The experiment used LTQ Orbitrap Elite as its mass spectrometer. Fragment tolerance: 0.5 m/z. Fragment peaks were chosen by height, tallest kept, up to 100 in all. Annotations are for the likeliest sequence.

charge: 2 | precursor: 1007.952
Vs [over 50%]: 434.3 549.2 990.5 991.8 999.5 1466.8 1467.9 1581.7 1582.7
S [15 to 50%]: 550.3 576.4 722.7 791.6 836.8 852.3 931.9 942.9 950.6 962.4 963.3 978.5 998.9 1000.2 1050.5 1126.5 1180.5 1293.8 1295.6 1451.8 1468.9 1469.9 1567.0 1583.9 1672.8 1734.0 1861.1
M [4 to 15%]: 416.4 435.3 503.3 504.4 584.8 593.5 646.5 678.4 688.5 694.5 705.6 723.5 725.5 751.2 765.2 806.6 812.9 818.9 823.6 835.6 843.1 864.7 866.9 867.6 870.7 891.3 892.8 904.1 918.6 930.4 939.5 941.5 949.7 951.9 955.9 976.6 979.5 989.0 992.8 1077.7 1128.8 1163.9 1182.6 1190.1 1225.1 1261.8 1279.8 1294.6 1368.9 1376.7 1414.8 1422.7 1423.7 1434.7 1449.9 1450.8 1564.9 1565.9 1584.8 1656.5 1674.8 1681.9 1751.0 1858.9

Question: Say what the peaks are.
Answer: 434.3: y3, 549.2: y4, 1180.5: y9, 1422.7: y11, 1672.8: y13, 1858.9: y14, 593.5: b4, 835.6: b6, 949.7: b7, 1077.7: b8, 1466.8: b11, 1581.7: b12, 416.4: y3-H2O, 576.4: b4-NH3, 1564.9: b12-NH3, 694.5: a5, 998.9: prec-H2O(2+), 435.3: y3 isotope, 550.3: y4 isotope, 1423.7: y11 isotope, 1467.9: b11 isotope, 1582.7: b12 isotope

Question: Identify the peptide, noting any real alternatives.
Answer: RWLHEINQNC[Carbamidomethyl]DDVC[Carbamidomethyl]R [99%]

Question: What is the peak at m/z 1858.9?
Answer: The annotation at m/z 1858.9 is y14, which stands for the last 14 residues (WLHEINQNCDDVCR), charge 1+.

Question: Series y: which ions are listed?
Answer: y3, y4, y9, y11, y13 and y14.